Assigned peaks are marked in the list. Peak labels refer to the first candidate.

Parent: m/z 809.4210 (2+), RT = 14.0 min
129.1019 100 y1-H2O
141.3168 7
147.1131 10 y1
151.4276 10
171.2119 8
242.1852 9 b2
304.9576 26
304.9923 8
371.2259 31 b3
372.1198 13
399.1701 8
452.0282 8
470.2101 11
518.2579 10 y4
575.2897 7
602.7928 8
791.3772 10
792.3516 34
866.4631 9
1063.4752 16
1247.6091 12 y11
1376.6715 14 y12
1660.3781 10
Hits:
1. LKEAINTSKDQENK, probable, 90%
PTMs: none; Chemical formula: C67H116N20O26; Theoretical neutral mass: 1616.8370 Da; Mass error: -5.9 ppm; Intensity explained: 49%; Backbone bonds with an ion: 4 of 13; Species: Mus musculus; Residues the ladder does not order: L1-K2, A4-D10, Q11-N13

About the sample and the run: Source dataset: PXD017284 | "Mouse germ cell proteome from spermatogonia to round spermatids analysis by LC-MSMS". The sample was prepared from Mus musculus. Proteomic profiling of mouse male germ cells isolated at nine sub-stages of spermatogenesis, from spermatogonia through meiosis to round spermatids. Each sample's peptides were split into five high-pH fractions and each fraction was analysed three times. Digest: trypsin. Acquired on Q Exactive HF with HCD.